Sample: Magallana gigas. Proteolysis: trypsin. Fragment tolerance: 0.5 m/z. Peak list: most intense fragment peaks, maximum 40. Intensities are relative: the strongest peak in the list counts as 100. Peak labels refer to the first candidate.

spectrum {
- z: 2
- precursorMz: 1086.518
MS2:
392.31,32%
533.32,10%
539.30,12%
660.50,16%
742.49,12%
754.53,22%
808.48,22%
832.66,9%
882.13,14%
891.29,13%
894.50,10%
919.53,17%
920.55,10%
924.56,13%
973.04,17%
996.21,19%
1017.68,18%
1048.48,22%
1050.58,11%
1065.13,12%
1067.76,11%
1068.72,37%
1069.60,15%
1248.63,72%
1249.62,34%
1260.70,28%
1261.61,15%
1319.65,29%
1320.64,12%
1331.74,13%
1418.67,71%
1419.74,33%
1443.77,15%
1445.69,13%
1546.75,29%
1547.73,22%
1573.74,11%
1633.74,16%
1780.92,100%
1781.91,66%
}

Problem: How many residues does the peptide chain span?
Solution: 19 amino acid residues.

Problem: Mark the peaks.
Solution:
y3 +PLY	392.31
y4 +F	539.30
y6 +QS	754.53
y8 +AV	924.56
b8	919.53
b9 +E	1048.48
b11 +SI	1248.63
b12 +A	1319.65
b12²⁺	660.50
b13 +V	1418.67
b14 +Q	1546.75
b15 +S	1633.74
b16 +F	1780.92
b18²⁺ +PL	996.21
b8+i	920.55
b11+i	1249.62
b12+i	1320.64
b13+i	1419.74
b14+i	1547.73
b16+i	1781.91

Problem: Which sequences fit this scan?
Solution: RGTDEC(cam)SIESIAVQSFPLY 0.99